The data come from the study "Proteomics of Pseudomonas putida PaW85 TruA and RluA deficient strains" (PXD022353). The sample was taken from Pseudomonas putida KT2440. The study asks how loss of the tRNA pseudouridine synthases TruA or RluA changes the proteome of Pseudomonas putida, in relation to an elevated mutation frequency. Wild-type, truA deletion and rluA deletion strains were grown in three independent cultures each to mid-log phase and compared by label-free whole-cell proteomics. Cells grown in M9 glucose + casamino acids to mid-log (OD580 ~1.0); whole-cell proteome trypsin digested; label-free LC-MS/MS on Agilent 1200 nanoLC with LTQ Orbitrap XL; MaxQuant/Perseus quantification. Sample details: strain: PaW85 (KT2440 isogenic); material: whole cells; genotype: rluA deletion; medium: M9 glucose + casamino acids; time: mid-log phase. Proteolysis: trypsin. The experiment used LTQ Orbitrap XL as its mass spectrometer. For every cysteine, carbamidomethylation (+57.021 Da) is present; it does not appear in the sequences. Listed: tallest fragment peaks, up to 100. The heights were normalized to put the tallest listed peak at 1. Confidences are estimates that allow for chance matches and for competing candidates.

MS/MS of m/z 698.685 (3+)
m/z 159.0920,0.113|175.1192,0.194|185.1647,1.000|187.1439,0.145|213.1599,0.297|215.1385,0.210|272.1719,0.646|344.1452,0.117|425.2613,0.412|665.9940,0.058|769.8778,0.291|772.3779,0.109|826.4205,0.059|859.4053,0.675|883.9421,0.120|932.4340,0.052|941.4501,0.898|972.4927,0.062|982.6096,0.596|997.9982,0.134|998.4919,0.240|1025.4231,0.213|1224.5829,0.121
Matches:
1) VLDDLWKDHLSTMDHLR: low, 50%
2) VIDDLWKDHLSTMDHLR: low, 50%
The I/L forms fit the peaks equally well.
Neutral mass: 2093.033 Da
Matched peaks for the first candidate:
175.1192  y1 +R
425.2613  y3 +HL
772.3779  y6 +TMD
859.4053  y7 +S
972.4927  y8 +L
1224.5829  y10 +DH
769.8778  y12²⁺ +WK
826.4205  y13²⁺ +L
883.9421  y14²⁺ +D
941.4501  y15²⁺ +D
997.9982  y16²⁺ +L
213.1599  b2 +VL
932.4340  y15-H2O²⁺
185.1647  a2
344.1452  int LDD
159.0920  imm(W)
998.4919  y16²⁺ iso1